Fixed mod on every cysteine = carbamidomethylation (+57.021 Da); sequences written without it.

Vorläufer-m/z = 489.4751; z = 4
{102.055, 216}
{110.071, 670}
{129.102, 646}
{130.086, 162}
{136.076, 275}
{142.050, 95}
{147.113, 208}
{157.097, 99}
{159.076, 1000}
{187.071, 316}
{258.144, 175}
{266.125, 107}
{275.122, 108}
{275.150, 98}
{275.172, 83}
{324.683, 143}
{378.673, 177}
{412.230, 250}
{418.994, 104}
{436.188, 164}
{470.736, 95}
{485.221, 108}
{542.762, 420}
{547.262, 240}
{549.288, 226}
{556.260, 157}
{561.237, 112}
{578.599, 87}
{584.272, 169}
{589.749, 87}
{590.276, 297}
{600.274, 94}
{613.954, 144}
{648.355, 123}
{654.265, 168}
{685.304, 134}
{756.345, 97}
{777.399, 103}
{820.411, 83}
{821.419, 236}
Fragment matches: 147.113 -> y1 +K, 275.172 -> y2 +Q, 412.230 -> y3 +H, 549.288 -> y4 +H, 275.150 -> y4++, 648.355 -> y5 +V, 324.683 -> y5++, 777.399 -> y6 +E, 470.736 -> y7++ +Y, 542.762 -> y9++ +SG, 600.274 -> y10++ +D, 547.262 -> y13+++ +FRH, 590.276 -> y14+++ +E, 613.954 -> y15+++ +A, 187.071 -> b2 +DA, 756.345 -> b6, 378.673 -> b6++, 436.188 -> b7++ +D, 589.749 -> b10++ +SGY, 654.265 -> b11++ +E, 129.102 -> y1-H2O, 130.086 -> y1-NH3, 258.144 -> y2-NH3, 159.076 -> a2, 485.221 -> prec-NH3++++, 266.125 -> HQ internal, 275.122 -> HH internal, 556.260 -> FRHD internal, 102.055 -> Imm-E, 110.071 -> Imm-H, 136.076 -> Imm-Y
Interpretation: DAEFRHDSGYEVHHQK [high]
PTMs: none | Monoisotopic mass: 1953.8718 Da | Bonds covered: 12 of 15 | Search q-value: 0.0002 | Taxon: Homo sapiens | Termini: one end was not made by the enzyme | Residues whose order the peaks leave open: F4-H6, S8-G9

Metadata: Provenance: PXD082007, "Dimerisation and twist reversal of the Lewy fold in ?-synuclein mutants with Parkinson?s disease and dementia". The analysed material came from Homo sapiens. The sample: material: brain; extract: sarkosyl-insoluble fraction; method: label-free LC-MS/MS, Q Exactive Plus. Cleavage enzyme: trypsin. Which fragmentation method? HCD.